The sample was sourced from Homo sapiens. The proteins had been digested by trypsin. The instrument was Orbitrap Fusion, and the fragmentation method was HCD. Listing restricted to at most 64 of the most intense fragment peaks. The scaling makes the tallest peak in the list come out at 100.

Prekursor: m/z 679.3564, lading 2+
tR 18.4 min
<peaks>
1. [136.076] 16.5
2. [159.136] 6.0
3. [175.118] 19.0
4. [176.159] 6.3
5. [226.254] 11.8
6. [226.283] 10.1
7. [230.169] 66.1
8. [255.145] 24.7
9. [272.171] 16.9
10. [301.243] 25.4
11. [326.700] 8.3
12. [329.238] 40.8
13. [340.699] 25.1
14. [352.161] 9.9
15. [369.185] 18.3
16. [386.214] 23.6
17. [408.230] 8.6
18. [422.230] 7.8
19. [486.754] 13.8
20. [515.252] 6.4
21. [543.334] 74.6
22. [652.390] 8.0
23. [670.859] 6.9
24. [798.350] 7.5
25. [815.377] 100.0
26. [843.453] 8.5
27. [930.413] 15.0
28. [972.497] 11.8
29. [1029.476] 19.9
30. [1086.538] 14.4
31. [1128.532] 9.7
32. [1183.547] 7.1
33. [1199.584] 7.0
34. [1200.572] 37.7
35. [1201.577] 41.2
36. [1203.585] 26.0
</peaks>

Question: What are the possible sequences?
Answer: [+229.1629]-VVDHYENPR, 0.99

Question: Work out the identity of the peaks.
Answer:
175.118,y1
272.171,y2
386.214,y3
515.252,y4
815.377,y6
930.413,y7
1029.476,y8
329.238,b1
543.334,b3
340.699,b4++
843.453,b5
422.230,b5++
972.497,b6
486.754,b6++
1086.538,b7
255.145,y2-NH3
369.185,y3-NH3
798.350,y6-NH3
301.243,a1
352.161,internal VDH
136.076,Imm-Y
230.169,intact tag

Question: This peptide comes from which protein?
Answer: Iron-sulfur cluster assembly enzyme ISCU (ISCU, Q9H1K1), residues 39 to 47.

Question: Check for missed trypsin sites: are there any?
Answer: None.

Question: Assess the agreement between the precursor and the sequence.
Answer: Using the theoretical m/z of 679.3567, one obtains an error of -0.5 ppm.